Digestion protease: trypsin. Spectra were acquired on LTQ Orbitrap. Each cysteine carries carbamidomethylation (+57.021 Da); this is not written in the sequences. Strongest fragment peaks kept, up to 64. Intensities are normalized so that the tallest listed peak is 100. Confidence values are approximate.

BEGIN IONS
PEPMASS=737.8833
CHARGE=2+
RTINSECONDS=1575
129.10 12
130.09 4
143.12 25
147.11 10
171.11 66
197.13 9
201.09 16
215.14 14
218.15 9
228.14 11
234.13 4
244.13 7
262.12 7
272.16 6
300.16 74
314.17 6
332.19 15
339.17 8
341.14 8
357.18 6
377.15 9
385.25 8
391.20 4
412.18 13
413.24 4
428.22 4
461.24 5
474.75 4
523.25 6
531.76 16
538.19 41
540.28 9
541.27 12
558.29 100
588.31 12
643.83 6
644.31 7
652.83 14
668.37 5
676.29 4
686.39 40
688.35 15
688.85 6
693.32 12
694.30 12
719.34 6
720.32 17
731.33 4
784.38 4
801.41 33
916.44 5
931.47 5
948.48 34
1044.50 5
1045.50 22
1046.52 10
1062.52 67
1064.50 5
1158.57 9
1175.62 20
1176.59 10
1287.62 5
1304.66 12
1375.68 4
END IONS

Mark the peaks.
129.10: y1-18 | 130.09: y1-17 | 143.12: a2 | 147.11: y1 | 171.11: b2 | 201.09: AE internal | 218.15: y2 | 228.14: IN internal | 234.13: NF-28 internal | 244.13: DK internal | 262.12: NF internal | 272.16: a3 | 300.16: b3 | 314.17: AEI internal | 332.19: y3 | 339.17: EIN-18 internal | 341.14: PEN internal | 357.18: EIN internal | 377.15: NFD internal | 385.25: a4 | 391.20: FDK internal | 412.18: PENA internal | 413.24: b4 | 428.22: AEIN internal | 461.24: y4 | 474.75: y8(2+) | 523.25: y9-17(2+) | 531.76: y9(2+) | 540.28: y5-18 | 541.27: y5-17 | 558.29: y5 | 588.31: y10(2+) | 643.83: y11-18(2+) | 644.31: y11-17(2+) | 652.83: y11(2+) | 686.39: y6 | 688.35: y12(2+) | 784.38: y7-17 | 801.41: y7 | 948.48: y8 | 1045.50: y9-17 | 1062.52: y9 | 1158.57: y10-17 | 1175.62: y10 | 1287.62: y11-17 | 1304.66: y11 | 1375.68: y12

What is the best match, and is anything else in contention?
{"VAEINFDKPENAK": "high"}

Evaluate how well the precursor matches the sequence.
By calculation the m/z is 737.8805, which means an error of +3.9 ppm.

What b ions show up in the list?
b2, b3 and b4.

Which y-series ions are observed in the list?
y1, y2, y3, y4, y5, y6, y7, y8, y9, y10, y11 and y12.